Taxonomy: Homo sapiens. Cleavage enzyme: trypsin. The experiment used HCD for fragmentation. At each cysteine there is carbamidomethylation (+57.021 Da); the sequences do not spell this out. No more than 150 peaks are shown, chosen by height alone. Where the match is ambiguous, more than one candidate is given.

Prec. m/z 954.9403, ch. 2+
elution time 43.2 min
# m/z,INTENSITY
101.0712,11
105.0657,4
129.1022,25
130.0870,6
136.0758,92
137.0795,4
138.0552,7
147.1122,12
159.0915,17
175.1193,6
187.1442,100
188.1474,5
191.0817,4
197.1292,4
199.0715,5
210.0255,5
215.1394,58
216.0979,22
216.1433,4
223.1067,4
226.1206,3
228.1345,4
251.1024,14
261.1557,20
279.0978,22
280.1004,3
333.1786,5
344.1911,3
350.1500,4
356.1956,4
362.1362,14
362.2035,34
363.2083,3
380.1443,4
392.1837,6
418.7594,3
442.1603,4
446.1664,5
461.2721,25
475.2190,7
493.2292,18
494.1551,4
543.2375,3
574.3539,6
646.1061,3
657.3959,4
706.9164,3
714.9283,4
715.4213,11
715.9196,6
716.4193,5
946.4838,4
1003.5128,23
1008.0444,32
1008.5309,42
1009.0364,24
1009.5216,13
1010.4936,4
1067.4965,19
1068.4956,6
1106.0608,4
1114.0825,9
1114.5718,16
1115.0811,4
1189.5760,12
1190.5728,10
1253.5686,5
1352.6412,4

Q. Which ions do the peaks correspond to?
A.
147.1122  y1
261.1557  y2
362.2035  y3
461.2721  y4
574.3539  y5
1010.4936  y9
1067.4965  y10
1253.5686  y11
215.1394  b2
493.2292  b4
129.1022  y1-H2O
130.0870  y1-NH3
344.1911  y3-H2O
657.3959  y6-CH4SO
946.4838  y9-CH4SO
1352.6412  y12-CH4SO
197.1292  b2-H2O
475.2190  b4-H2O
187.1442  a2
216.0979  internal-TN
251.1024  internal-YD-CO
279.0978  internal-YD
350.1500  internal-YW
392.1837  internal-LYD
442.1603  internal-YDY
446.1664  internal-WGSD
136.0758  Imm-Y
159.0915  Imm-W
137.0795  Imm-Y iso1
188.1474  a2 iso1
216.1433  b2 iso1
280.1004  internal-YD iso1
363.2083  y3 iso1
1068.4956  y10 iso1

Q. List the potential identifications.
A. TLYDYWGSDSM[Oxidation]IVTNK
Confidence: high

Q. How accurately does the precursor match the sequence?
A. From the calculated m/z, 954.9378, an error of +2.6 ppm follows.